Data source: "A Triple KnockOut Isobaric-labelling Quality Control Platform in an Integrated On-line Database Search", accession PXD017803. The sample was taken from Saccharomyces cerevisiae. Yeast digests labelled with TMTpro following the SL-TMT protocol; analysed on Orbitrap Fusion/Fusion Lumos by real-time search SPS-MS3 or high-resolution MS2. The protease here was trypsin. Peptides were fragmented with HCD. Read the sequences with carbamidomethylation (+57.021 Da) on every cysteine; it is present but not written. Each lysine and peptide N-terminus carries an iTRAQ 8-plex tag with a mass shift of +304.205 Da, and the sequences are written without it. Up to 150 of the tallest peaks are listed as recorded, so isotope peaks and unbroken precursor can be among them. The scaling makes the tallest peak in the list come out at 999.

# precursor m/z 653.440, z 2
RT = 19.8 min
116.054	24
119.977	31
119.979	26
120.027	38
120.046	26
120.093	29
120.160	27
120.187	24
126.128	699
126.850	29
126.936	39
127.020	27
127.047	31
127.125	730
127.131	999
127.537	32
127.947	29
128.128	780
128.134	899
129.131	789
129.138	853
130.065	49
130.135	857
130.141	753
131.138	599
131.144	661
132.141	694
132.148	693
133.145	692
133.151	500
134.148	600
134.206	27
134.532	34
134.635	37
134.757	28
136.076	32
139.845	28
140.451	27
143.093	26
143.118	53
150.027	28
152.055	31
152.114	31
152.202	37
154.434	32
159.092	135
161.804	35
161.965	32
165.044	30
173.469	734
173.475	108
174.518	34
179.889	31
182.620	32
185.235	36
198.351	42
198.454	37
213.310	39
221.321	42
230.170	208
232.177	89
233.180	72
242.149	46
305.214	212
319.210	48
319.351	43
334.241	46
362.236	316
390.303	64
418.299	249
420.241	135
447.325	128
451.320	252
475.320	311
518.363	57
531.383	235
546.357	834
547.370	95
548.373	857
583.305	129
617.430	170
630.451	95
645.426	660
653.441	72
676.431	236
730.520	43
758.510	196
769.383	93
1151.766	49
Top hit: GIAVIPK (prob. 0.98)
Mods: only the fixed ones | Formula: C47[13C]14H108N14[15N]2O14 | Monoisotopic mass: 1304.8641 Da | Bonds covered: 6 of 6 | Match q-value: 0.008 | Source protein: NADPH-dependent aldose reductase GRE3 (GRE3, P38715) | Protein's organism: Saccharomyces cerevisiae | Neutral mass: 1304.865 Da | Residues the ladder does not order: none
Annotated peaks: {"451.320": "y1 +K", "548.373": "y2 +P", "362.236": "b1 +G", "475.320": "b2 +I", "546.357": "b3 +A", "645.426": "b4 +V", "758.510": "b5 +I", "334.241": "a1", "447.325": "a2", "518.363": "a3", "617.430": "a4", "730.520": "a5", "653.441": "p++", "305.214": "cleaved tag"}